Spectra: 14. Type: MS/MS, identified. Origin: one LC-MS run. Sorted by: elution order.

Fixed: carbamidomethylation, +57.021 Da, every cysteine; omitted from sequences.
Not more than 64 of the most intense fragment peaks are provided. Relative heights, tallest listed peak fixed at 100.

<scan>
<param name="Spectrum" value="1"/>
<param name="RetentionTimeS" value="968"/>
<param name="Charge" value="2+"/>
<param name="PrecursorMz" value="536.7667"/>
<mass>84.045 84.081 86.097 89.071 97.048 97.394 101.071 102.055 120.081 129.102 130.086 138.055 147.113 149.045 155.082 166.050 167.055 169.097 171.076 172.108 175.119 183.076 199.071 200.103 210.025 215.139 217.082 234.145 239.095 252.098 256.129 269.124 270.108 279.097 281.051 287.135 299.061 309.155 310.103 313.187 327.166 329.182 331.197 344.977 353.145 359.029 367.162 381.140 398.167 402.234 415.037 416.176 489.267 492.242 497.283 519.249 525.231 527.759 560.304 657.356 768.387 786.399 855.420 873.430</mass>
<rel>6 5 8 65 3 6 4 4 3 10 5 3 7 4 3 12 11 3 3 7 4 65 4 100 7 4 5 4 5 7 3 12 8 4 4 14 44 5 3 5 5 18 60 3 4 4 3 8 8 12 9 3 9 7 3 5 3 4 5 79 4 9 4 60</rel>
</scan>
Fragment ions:
147.113 → y1 +K
234.145 → y2 +S
331.197 → y3 +P
402.234 → y4 +A
489.267 → y5 +S
560.304 → y6 +A
657.356 → y7 +P
329.182 → y7++
786.399 → y8 +E
873.430 → y9 +S
200.103 → b2 +AQ
287.135 → b3 +S
416.176 → b4 +E
129.102 → y1-H2O
130.086 → y1-NH3
313.187 → y3-H2O
768.387 → y8-H2O
855.420 → y9-H2O
492.242 → y10-H2O++
183.076 → b2-NH3
269.124 → b3-H2O
270.108 → b3-NH3
398.167 → b4-H2O
172.108 → a2
527.759 → precursor-H2O++
169.097 → int. PA
199.071 → int. SE-H2O
217.082 → int. SE
256.129 → int. PAS
327.166 → int. PASA
84.045 → imm. E-H2O
84.081 → imm. K-NH3
101.071 → imm. Q
102.055 → imm. E
Call: AQSEPASAPSK, secure
PTMs: none | Calculated mass: 1071.5197 Da | Intensity explained: 69% | Bonds covered: 9 of 10 | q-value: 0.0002

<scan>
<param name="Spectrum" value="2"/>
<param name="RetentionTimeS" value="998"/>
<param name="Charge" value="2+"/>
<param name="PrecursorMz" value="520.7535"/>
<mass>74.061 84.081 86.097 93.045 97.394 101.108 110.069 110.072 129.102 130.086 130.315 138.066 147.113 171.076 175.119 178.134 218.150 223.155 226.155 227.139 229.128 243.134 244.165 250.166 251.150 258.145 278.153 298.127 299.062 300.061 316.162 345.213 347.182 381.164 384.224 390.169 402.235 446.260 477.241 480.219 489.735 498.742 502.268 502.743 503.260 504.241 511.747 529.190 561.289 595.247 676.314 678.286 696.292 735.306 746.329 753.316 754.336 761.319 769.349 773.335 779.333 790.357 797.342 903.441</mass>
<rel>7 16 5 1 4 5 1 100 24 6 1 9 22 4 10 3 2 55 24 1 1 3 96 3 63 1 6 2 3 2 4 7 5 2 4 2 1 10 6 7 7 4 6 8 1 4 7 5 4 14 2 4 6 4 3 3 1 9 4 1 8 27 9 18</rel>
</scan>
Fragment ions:
147.113 → y1 +K
244.165 → y2 +P
345.213 → y3 +T
446.260 → y4 +T
561.289 → y5 +D
676.314 → y6 +D
790.357 → y7 +N
903.441 → y8 +L
251.150 → b2 +HL
480.219 → b4 +ND
595.247 → b5 +D
298.127 → b5++
696.292 → b6 +T
797.342 → b7 +T
129.102 → y1-H2O
130.086 → y1-NH3
226.155 → y2-H2O
227.139 → y2-NH3
773.335 → y7-NH3
347.182 → b3-H2O
678.286 → b6-H2O
779.333 → b7-H2O
390.169 → b7-H2O++
223.155 → a2
769.349 → a7
511.747 → precursor-H2O++
74.061 → imm. T
84.081 → imm. K-NH3
86.097 → imm. L/I
101.108 → imm. K
110.072 → imm. H
Call: HLNDDTTPK, secure
PTMs: none | Calculated mass: 1039.4934 Da | Intensity explained: 82% | Bonds covered: 8 of 8 | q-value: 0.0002

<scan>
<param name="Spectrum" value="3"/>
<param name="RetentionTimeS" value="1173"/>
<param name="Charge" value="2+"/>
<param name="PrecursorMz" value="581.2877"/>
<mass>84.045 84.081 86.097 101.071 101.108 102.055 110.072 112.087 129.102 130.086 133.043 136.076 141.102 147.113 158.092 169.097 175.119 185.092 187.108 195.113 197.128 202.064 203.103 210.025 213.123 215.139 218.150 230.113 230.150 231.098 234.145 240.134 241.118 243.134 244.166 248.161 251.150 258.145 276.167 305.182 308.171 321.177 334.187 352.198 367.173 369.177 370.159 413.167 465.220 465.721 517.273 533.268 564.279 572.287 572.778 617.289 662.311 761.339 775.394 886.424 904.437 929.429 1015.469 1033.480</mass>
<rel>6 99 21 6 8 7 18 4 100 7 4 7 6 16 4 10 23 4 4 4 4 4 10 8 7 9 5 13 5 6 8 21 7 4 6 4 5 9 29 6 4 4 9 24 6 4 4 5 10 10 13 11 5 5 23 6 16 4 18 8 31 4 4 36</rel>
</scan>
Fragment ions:
175.119 → y1 +R
276.167 → y2 +T
533.268 → y4 +QE
662.311 → y5 +E
775.394 → y6 +L
904.437 → y7 +E
1033.480 → y8 +E
258.145 → b2 +KE
158.092 → y1-NH3
1015.469 → y8-H2O
240.134 → b2-H2O
241.118 → b2-NH3
369.177 → b3-H2O
370.159 → b3-NH3
101.108 → a1
230.150 → a2
572.287 → precursor-H2O++
572.778 → precursor-NH3++
84.045 → imm. E-H2O
84.081 → imm. K-NH3
86.097 → imm. L/I
101.071 → imm. Q
102.055 → imm. E
112.087 → imm. R-NH3
Call: KEELEQETR, probable
PTMs: none | Calculated mass: 1160.5673 Da | Intensity explained: 51% | Bonds covered: 7 of 8 | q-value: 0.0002

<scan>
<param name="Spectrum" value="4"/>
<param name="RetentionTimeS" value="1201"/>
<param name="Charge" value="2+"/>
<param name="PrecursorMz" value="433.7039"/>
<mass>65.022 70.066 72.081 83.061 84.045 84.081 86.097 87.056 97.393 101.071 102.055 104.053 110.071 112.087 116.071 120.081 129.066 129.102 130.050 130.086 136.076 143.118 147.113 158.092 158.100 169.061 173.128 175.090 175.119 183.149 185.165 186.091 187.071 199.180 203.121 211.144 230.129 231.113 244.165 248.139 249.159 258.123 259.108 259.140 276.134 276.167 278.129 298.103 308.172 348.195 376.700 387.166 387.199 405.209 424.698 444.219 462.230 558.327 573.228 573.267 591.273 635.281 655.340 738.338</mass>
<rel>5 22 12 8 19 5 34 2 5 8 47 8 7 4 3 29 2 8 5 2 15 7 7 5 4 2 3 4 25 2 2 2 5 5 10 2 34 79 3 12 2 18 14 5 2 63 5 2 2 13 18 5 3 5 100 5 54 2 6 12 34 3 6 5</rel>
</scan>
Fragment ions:
175.119 → y1 +R
276.167 → y2 +T
405.209 → y3 +E
462.230 → y4 +G
591.273 → y5 +E
738.338 → y6 +F
276.134 → b2 +QF
158.092 → y1-NH3
259.140 → y2-NH3
387.199 → y3-H2O
444.219 → y4-H2O
573.267 → y5-H2O
258.123 → b2-H2O
259.108 → b2-NH3
387.166 → b3-H2O
573.228 → b5-H2O
101.071 → a1
248.139 → a2
424.698 → precursor-H2O++
169.061 → int. EG-H2O
187.071 → int. EG
84.045 → imm. E-H2O
102.055 → imm. E
112.087 → imm. R-NH3
120.081 → imm. F
Call: QFEGETR, secure
PTMs: none | Calculated mass: 865.3930 Da | Intensity explained: 57% | Bonds covered: 6 of 6 | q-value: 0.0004

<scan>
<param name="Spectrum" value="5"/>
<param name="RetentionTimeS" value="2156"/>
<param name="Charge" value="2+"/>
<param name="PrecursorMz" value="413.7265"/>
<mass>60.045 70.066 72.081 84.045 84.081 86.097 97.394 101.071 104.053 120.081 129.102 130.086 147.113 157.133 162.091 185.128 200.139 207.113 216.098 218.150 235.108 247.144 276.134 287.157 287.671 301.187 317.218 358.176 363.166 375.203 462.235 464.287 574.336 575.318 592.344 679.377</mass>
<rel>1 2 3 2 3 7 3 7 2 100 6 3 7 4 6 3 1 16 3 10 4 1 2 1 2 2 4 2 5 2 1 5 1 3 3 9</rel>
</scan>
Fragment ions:
147.113 → y1 +K
218.150 → y2 +A
317.218 → y3 +V
464.287 → y4 +F
592.344 → y5 +Q
679.377 → y6 +S
235.108 → b2 +FS
363.166 → b3 +Q
129.102 → y1-H2O
130.086 → y1-NH3
200.139 → y2-H2O
575.318 → y5-NH3
207.113 → a2
216.098 → int. SQ
247.144 → int. FV
276.134 → int. QF
375.203 → int. QFV
462.235 → int. SQFV
60.045 → imm. S
72.081 → imm. V
84.045 → imm. Q-NH3
84.081 → imm. K-NH3
101.071 → imm. Q
120.081 → imm. F
Call: FSQFVAK, secure
PTMs: none | Calculated mass: 825.4385 Da | Intensity explained: 85% | Bonds covered: 6 of 6 | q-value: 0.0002

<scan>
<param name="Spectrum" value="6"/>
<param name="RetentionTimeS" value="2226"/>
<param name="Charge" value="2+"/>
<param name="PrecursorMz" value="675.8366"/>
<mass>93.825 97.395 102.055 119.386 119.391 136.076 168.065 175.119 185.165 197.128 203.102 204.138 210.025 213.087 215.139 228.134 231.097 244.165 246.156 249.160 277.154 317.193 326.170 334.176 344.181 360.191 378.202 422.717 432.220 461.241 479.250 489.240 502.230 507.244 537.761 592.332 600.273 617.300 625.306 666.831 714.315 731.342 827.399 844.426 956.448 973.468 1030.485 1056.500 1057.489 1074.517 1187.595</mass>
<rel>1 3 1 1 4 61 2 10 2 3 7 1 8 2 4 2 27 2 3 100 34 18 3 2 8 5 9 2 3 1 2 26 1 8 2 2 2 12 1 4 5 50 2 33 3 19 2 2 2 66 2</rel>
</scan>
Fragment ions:
175.119 → y1 +R
246.156 → y2 +A
317.193 → y3 +A
432.220 → y4 +D
489.240 → y5 +G
617.300 → y6 +Q
731.342 → y7 +N
844.426 → y8 +I
422.717 → y8++
973.468 → y9 +E
1074.517 → y10 +T
537.761 → y10++
1187.595 → y11 +I
277.154 → b2 +YI
378.202 → b3 +T
507.244 → b4 +E
600.273 → y6-NH3
714.315 → y7-NH3
827.399 → y8-NH3
956.448 → y9-NH3
1056.500 → y10-H2O
1057.489 → y10-NH3
360.191 → b3-H2O
249.160 → a2
479.250 → a4
666.831 → precursor-H2O++
197.128 → int. IT-H2O
203.102 → int. TE-CO
213.087 → int. TE-H2O
215.139 → int. IT
228.134 → int. IN
231.097 → int. TE
326.170 → int. ITE-H2O
344.181 → int. ITE
102.055 → imm. E
136.076 → imm. Y
Call: YITEINQGDAAR, secure
PTMs: none | Calculated mass: 1349.6575 Da | Intensity explained: 94% | Bonds covered: 11 of 11 | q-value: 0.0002

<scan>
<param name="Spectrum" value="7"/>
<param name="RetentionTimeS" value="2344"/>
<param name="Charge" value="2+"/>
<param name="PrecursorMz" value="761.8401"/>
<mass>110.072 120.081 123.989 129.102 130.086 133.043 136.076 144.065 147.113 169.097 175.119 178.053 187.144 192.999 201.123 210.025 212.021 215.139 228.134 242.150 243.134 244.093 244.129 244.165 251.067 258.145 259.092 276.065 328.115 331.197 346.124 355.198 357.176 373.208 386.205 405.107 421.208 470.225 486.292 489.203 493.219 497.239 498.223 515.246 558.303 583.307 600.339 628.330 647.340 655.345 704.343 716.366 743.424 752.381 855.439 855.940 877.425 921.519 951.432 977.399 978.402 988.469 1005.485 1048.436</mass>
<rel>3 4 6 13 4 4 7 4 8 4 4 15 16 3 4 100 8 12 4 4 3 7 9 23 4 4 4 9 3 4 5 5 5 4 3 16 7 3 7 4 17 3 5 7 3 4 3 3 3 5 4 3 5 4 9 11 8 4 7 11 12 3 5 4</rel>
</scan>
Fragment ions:
147.113 → y1 +K
647.340 → y6
877.425 → y8 +TE
1005.485 → y9 +Q
276.065 → b2 +CD
405.107 → b3 +E
129.102 → y1-H2O
130.086 → y1-NH3
258.145 → y2-NH3
133.043 → a1
Call: CDELQTEVDSAQK, probable
PTMs: only the fixed ones | Calculated mass: 1521.6617 Da | Intensity explained: 15% | Bonds covered: 6 of 12 | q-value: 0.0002

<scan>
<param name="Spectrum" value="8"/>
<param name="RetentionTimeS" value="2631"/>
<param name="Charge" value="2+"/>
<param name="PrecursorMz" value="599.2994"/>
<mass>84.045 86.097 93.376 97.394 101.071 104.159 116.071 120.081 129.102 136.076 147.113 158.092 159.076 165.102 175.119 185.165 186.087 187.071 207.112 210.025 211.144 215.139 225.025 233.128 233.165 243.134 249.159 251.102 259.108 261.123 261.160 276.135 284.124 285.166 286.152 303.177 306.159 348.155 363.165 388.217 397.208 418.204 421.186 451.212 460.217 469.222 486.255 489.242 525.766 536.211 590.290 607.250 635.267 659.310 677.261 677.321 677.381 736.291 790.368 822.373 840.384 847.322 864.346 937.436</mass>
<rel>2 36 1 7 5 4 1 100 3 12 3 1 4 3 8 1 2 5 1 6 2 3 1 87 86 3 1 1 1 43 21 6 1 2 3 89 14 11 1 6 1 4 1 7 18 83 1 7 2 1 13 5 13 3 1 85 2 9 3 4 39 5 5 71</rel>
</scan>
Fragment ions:
175.119 → y1 +R
303.177 → y2 +Q
418.204 → y3 +D
489.242 → y4 +A
590.290 → y5 +T
677.321 → y6 +S
840.384 → y7 +Y
937.436 → y8 +P
469.222 → y8++
525.766 → y9++ +L
261.160 → b2 +FL
158.092 → y1-NH3
285.166 → y2-H2O
286.152 → y2-NH3
659.310 → y6-H2O
822.373 → y7-H2O
460.217 → y8-H2O++
233.165 → a2
159.076 → int. AD-CO
187.071 → int. AD
211.144 → int. LP
233.128 → int. PY-CO
251.102 → int. YS
261.123 → int. PY
348.155 → int. PYS
635.267 → int. PYSTAD
84.045 → imm. Q-NH3
86.097 → imm. L/I
101.071 → imm. Q
120.081 → imm. F
136.076 → imm. Y
Call: FLPYSTADQR, secure
PTMs: none | Calculated mass: 1196.5826 Da | Intensity explained: 88% | Bonds covered: 9 of 9 | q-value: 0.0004

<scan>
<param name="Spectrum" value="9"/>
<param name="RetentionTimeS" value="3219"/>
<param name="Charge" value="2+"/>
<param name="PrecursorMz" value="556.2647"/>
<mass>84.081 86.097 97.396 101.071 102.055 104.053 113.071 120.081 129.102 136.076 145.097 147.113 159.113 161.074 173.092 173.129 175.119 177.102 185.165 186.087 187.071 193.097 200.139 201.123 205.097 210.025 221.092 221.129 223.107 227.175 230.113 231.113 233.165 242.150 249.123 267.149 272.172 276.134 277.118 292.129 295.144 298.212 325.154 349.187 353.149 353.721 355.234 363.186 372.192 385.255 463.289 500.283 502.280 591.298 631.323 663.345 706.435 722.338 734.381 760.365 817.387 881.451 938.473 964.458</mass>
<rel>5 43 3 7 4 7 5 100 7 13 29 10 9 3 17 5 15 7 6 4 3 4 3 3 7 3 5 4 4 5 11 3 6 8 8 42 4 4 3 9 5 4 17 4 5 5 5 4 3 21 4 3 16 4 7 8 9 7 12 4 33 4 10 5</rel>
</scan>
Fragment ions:
175.119 → y1 +R
502.280 → y4 +PVM
631.323 → y5 +E
760.365 → y6 +E
817.387 → y7 +G
964.458 → y8 +F
295.144 → b2 +FF
267.149 → a2
102.055 → imm. E
104.053 → imm. M
120.081 → imm. F
Call: FFGEEPVMR, secure
PTMs: none | Calculated mass: 1110.5168 Da | Intensity explained: 37% | Bonds covered: 6 of 8 | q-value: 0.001

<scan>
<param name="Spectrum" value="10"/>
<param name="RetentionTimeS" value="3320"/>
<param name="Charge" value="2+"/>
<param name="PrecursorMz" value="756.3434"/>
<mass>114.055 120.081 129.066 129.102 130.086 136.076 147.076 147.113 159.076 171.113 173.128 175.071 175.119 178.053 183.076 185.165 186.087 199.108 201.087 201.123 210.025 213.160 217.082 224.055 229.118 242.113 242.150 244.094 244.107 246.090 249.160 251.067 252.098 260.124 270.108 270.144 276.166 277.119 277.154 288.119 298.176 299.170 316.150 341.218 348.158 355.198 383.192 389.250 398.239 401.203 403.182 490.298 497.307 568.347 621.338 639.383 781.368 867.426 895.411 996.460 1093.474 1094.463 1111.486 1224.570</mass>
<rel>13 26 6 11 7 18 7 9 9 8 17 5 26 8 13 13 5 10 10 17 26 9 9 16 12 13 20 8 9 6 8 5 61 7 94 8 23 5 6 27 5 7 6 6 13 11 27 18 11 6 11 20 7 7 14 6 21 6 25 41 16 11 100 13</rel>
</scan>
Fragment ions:
175.119 → y1 +R
276.166 → y2 +T
389.250 → y3 +L
490.298 → y4 +T
621.338 → y5 +M
781.368 → y6 +C
895.411 → y7 +N
996.460 → y8 +T
1111.486 → y9 +D
1224.570 → y10 +I
114.055 → b1 +[Acetyl]-A
201.087 → b2 +S
288.119 → b3 +S
401.203 → b4 +I
1093.474 → y9-H2O
1094.463 → y9-NH3
183.076 → b2-H2O
270.108 → b3-H2O
383.192 → b4-H2O
260.124 → a3
147.076 → int. SS-CO
173.128 → int. SI-CO
175.071 → int. SS
201.123 → int. SI
217.082 → int. DT
229.118 → int. ID
316.150 → int. SID
403.182 → int. SSID
Call: [Acetyl]-ASSIDTNCMTLTR, secure
PTMs: acetylation on the N-terminus | Calculated mass: 1510.6756 Da | Intensity explained: 60% | Bonds covered: 12 of 12 | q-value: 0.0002

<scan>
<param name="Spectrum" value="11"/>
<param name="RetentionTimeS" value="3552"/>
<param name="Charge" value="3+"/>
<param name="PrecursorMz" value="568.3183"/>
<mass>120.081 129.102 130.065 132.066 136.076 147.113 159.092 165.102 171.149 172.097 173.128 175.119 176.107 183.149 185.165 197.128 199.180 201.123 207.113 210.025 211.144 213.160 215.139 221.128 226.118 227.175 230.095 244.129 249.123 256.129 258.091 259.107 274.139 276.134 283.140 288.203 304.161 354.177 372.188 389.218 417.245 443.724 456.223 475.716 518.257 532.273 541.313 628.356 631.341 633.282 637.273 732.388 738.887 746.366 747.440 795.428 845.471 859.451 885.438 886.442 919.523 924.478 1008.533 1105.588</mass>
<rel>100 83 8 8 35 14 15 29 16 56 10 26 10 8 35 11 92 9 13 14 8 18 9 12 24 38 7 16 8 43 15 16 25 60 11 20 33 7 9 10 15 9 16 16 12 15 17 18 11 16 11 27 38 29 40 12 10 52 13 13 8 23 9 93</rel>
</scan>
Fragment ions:
175.119 → y1 +R
288.203 → y2 +L
417.245 → y3 +E
532.273 → y4 +D
631.341 → y5 +V
732.388 → y6 +T
845.471 → y7 +I
1008.533 → y8 +Y
1105.588 → y9 +P
738.887 → y13++
795.428 → y14++ +L
227.175 → b2 +IL
199.180 → a2
372.188 → int. AGDK
389.218 → int. KPY
136.076 → imm. Y
Call: ILAGDKPYITVDELR, secure
PTMs: none | Calculated mass: 1701.9301 Da | Intensity explained: 31% | Bonds covered: 11 of 14 | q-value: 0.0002

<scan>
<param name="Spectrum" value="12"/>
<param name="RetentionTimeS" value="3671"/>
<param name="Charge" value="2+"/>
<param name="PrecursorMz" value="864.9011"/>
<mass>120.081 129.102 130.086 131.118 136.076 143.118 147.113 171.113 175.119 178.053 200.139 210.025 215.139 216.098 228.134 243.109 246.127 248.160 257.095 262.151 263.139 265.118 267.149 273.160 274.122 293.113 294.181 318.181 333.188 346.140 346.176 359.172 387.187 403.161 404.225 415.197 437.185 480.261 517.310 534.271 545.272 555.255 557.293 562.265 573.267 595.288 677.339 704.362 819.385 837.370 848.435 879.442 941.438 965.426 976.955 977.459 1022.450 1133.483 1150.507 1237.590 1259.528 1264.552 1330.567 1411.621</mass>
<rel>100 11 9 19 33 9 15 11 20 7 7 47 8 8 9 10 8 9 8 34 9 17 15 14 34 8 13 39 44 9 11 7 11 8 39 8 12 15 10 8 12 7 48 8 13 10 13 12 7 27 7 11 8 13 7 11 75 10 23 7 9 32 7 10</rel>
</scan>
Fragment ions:
175.119 → y1 +R
262.151 → y2 +S
333.188 → y3 +A
404.225 → y4 +A
517.310 → y5 +L
677.339 → y6 +C
837.370 → y7 +C
965.426 → y8 +Q
1022.450 → y9 +G
1150.507 → y10 +Q
1264.552 → y11 +N
1411.621 → y12 +F
171.113 → b2 +GL
318.181 → b3 +F
1133.483 → y10-NH3
562.265 → b5-NH3
143.118 → a2
243.109 → int. NQ
246.127 → int. CL-CO
274.122 → int. CL
120.081 → imm. F
Call: GLFFNQGQCCLAASR, secure
PTMs: only the fixed ones | Calculated mass: 1727.7872 Da | Intensity explained: 52% | Bonds covered: 13 of 14 | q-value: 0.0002

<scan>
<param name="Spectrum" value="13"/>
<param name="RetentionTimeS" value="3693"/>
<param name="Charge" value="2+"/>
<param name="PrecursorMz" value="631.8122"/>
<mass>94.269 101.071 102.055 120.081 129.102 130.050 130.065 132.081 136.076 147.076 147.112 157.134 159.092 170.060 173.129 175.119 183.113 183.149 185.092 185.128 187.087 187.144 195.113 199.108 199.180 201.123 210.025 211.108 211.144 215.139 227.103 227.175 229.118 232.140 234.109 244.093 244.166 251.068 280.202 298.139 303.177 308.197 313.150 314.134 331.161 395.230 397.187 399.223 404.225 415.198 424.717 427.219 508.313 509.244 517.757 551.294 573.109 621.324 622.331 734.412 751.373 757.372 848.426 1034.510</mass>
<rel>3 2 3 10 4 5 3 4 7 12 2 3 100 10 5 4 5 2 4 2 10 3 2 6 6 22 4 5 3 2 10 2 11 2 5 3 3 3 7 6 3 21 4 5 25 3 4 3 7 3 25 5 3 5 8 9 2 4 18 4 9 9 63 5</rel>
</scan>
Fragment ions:
175.119 → y1 +R
232.140 → y2 +G
303.177 → y3 +A
404.225 → y4 +T
551.294 → y5 +F
622.331 → y6 +A
751.373 → y7 +E
848.426 → y8 +P
424.717 → y8++
1034.510 → y9 +W
517.757 → y9++
229.118 → b2 +EV
415.198 → b3 +W
509.244 → y9-NH3++
211.108 → b2-H2O
397.187 → b3-H2O
102.055 → a1
201.123 → a2
199.108 → int. PE-CO
227.103 → int. PE
298.139 → int. PEA
120.081 → imm. F
159.092 → imm. W
Call: EVWPEAFTAGR, secure
PTMs: none | Calculated mass: 1261.6091 Da | Intensity explained: 61% | Bonds covered: 9 of 10 | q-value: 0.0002

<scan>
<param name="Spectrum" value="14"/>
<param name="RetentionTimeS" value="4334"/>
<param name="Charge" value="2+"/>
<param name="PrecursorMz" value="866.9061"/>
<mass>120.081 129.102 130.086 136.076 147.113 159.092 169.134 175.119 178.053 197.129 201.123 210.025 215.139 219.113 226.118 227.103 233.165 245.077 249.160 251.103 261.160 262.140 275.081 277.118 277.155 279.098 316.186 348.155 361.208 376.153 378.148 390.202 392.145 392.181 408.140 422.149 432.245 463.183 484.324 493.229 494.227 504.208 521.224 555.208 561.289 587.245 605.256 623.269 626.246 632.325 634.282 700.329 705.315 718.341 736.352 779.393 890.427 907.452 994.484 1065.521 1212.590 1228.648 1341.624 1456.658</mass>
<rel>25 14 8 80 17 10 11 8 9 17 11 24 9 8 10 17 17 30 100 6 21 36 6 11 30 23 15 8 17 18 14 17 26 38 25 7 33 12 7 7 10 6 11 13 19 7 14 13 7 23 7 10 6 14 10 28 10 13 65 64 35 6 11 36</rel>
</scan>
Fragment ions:
147.113 → y1 +K
262.140 → y2 +D
361.208 → y3 +V
432.245 → y4 +A
561.289 → y5 +E
632.325 → y6 +A
779.393 → y7 +F
390.202 → y7++
907.452 → y8 +Q
994.484 → y9 +S
1065.521 → y10 +A
1212.590 → y11 +F
1341.624 → y12 +E
1456.658 → y13 +D
277.155 → b2 +IY
392.181 → b3 +D
521.224 → b4 +E
129.102 → y1-H2O
130.086 → y1-NH3
890.427 → y8-NH3
249.160 → a2
493.229 → a4
219.113 → int. FA
245.077 → int. DE
251.103 → int. YD-CO
277.118 → int. EF
279.098 → int. YD
348.155 → int. EFA
392.145 → int. DEF
408.140 → int. YDE
463.183 → int. DEFA
555.208 → int. YDEF
120.081 → imm. F
136.076 → imm. Y
Call: IYDEFASQFAEAVDK, secure
PTMs: none | Calculated mass: 1731.7992 Da | Intensity explained: 72% | Bonds covered: 13 of 14 | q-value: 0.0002

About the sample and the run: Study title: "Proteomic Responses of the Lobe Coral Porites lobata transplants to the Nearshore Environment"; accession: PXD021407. Sample source (organism): Porites lobata. Coral host S9 fraction in 6 M urea, centrifuged to remove zooxanthellae; reduced, alkylated, trypsin-digested; nanoLC C18 (5-35% acetonitrile, 90 min) on Q Exactive, top-20 DDA, triplicate injections, QC every 5th injection. Enzyme: trypsin. Setup: Q Exactive, HCD.